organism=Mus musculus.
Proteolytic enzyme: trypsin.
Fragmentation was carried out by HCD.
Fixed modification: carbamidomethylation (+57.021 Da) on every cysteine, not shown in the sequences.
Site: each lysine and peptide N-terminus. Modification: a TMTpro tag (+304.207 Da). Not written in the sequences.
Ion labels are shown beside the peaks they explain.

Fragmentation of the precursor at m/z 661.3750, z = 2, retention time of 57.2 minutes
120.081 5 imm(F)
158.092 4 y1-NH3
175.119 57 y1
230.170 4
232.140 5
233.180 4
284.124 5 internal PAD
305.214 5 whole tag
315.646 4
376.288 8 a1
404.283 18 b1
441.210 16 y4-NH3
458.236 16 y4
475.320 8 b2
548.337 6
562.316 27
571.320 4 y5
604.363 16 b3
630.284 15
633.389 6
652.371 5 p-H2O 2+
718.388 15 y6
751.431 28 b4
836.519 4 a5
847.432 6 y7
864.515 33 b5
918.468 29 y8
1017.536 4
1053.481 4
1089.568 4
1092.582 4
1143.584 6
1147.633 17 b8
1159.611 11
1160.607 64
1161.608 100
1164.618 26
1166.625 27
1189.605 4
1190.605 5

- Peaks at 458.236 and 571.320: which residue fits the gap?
  The two peaks differ by 113.084; this matches leucine or isoleucine (L/I), residue mass 113.084.

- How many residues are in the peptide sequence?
  The peptide has 9 residues.

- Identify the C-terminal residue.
  The residue is arginine (R).

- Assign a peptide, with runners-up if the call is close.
  VAEFIPADR
Certainty: high

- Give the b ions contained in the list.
  b1, b2, b3, b4, b5 and b8.

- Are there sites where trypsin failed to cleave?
  No, none.

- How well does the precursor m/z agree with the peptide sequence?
  m/z (calc) = 661.3754; error = -0.6 ppm.

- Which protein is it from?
  WD repeat-containing protein 47 (Wdr47, Q8CGF6), residues 172 to 180.